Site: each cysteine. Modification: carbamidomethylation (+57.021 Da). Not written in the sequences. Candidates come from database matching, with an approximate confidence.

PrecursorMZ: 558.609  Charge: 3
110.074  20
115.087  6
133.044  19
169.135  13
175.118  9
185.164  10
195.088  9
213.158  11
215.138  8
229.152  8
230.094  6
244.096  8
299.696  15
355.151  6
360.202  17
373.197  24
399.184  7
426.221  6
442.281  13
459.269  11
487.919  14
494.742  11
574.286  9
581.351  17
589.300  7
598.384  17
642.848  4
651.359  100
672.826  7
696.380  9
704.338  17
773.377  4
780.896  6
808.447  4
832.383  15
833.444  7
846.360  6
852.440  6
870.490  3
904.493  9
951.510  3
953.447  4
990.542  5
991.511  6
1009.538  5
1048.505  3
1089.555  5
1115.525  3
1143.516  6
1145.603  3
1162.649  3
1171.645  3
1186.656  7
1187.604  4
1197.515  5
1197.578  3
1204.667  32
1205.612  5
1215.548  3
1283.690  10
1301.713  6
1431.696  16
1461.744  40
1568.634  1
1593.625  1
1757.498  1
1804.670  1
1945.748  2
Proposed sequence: EISNEIREEDVAGGR - almost certain
Modified residues: none
Elemental formula: C67H112N22O28
Bond coverage: 8 of 14
Order not fixed by the main ion series: E1-I2, N4-I6, A12-G14
Peak annotations: y1 at 175.12, y4 at 360.20, y5 at 459.27, y6 at 574.29, y8 at 832.38, y9^2 at 494.74, y12^2 at 672.83, y13 at 1431.70, b10 at 1215.55, b10-H2O at 1197.52, a2 at 215.14

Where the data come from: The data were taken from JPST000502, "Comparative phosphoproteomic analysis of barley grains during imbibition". Recorded for this sample: organism: Hordeum vulgare; strain: Golden Promise; material: embryo; extract: phosphopeptide enrichment (HAMMOC, titania). Digestion: trypsin. Instrument used: TripleTOF 5600.